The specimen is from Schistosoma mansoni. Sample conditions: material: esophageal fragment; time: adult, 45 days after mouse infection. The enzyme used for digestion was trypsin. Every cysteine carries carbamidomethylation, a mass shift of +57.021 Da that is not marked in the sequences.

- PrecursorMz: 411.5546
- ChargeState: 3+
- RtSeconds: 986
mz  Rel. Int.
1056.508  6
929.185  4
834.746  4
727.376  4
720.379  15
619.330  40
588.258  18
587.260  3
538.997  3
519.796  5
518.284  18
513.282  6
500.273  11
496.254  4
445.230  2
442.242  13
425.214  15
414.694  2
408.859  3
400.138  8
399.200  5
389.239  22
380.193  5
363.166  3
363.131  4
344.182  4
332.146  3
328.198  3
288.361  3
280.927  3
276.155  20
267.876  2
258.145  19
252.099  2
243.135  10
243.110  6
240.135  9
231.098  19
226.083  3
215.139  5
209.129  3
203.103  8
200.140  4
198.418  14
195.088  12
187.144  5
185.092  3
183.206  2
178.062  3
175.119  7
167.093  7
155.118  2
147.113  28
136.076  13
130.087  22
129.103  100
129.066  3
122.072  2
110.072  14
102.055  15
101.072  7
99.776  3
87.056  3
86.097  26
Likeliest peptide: AKQNATTEIEK, probability 99%
Explained intensity: 71%; Backbone bonds with an ion: 9 of 10; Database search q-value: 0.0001; Protein match: Proteasome subunit alpha type-3 (G4VHX9); Residues: 168-178; Observed mass: 1231.642 Da
Matched peaks:
86.097 imm. L/I
87.056 imm. N
101.072 imm. Q
102.055 imm. E
129.103 y1-H2O
130.087 y1-NH3
147.113 y1
185.092 TT-H2O internal
200.140 b2
203.103 TT internal
215.139 EI-CO internal
231.098 TE internal
243.110 QN internal
243.135 EI internal
258.145 y2-H2O
276.155 y2
328.198 b3
332.146 TTE internal
344.182 TEI internal
389.239 y3
425.214 b4-NH3
442.242 b4
445.230 TTEI internal
496.254 b5-NH3
500.273 y4-H2O
513.282 b5
518.284 y4
619.330 y5
720.379 y6